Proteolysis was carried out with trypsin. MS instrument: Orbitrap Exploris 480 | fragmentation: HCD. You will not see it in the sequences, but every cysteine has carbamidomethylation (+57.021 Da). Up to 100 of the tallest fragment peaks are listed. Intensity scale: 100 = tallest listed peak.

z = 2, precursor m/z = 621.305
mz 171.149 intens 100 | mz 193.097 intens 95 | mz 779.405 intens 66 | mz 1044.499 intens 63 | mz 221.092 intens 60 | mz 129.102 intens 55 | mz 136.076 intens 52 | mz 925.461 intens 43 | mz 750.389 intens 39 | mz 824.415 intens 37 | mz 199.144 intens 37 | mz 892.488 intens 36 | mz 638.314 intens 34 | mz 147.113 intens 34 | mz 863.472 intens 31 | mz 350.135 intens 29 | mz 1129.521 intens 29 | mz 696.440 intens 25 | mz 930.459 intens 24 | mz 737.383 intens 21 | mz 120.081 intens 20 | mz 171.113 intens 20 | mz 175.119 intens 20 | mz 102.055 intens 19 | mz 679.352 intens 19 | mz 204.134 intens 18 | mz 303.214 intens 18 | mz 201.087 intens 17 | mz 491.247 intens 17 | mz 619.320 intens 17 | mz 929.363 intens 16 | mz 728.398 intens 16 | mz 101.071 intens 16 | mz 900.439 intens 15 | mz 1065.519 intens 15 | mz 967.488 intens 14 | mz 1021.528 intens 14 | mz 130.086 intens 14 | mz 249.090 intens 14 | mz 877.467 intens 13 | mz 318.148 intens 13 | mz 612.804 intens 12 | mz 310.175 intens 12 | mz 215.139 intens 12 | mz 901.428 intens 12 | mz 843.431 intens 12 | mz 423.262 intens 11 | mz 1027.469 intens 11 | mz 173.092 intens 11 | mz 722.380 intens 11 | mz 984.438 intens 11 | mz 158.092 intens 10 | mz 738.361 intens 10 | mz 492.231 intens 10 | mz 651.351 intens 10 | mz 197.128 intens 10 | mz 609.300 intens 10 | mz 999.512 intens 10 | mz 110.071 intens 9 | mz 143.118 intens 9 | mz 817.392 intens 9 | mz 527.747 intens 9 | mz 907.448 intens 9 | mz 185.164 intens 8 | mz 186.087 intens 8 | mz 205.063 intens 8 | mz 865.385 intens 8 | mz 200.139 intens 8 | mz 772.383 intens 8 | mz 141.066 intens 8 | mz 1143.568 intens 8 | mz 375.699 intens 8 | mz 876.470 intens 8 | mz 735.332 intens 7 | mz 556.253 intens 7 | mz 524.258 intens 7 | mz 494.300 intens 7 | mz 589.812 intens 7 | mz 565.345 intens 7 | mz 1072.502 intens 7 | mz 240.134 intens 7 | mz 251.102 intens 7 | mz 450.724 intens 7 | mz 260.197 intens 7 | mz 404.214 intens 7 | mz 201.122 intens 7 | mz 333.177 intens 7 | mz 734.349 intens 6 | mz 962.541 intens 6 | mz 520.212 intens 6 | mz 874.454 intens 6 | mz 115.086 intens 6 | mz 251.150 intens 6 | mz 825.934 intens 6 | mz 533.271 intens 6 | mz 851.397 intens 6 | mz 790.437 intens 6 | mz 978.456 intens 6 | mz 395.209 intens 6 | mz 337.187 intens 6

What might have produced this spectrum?
GYELGANNYIK
Conf.: 0.90

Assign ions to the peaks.
imm E: 102.055
y1-H2O: 129.102
y1-NH3: 130.086
imm Y: 136.076
y1: 147.113
a2: 193.097
b2: 221.092
y2: 260.197
b3: 350.135
y3: 423.262
precursor-NH3++: 612.804
y5: 651.351
y6: 722.380
y7: 779.405
y8: 892.488
y9: 1021.528
Another precursor seems to contribute: IGM[Oxidation]TSVFSAEGK/2 at m/z 621.80, with b2 171.113, y2 204.134, b3 318.148, y3 333.177, y4 404.214, y5 491.247, y6 638.314, y7 737.383, y8 824.415, y9 925.461, y10 1072.502, y11 1129.521